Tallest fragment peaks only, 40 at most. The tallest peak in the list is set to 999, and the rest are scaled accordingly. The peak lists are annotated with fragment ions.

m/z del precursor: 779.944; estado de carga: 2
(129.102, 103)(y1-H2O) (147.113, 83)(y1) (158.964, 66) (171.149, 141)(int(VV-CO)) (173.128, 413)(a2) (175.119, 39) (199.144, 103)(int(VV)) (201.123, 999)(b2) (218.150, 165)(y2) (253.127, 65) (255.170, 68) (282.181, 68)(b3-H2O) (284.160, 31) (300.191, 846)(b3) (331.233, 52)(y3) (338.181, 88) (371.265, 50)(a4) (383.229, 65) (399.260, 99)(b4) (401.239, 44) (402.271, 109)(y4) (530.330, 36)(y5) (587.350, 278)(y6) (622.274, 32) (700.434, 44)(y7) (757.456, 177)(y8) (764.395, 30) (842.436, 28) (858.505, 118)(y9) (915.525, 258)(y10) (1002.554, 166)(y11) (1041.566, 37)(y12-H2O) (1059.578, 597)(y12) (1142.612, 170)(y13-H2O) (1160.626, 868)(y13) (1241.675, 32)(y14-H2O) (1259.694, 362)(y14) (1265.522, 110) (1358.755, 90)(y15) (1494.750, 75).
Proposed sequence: TVVVTGSGTGIGQAIAK
Conf.: 99%
Elemental formula: C67H119N19O23
Calculated monoisotopic mass: 1557.8726 Da
Protein match: Glucose/ribitol dehydrogenase family protein (sdr-1, A0A060HH82)
Position in protein: 11-27
Organism: Nitrososphaera viennensis

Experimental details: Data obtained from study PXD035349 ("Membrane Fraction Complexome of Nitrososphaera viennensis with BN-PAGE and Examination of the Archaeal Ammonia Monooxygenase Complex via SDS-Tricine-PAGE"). Taxon: Nitrososphaera viennensis EN76. Conditions of this sample: strain: EN76; material: membrane fraction; medium: freshwater medium with ammonium chloride and pyruvate; setting: continuous bioreactor culture; extract: n-dodecyl-beta-D-maltoside solubilised membrane proteins, gel bands. Proteolytic enzyme: trypsin. The peptides were measured on Q Exactive HF. Fragment m/z values are singly charged equivalents where a charge could be assigned, and as recorded otherwise.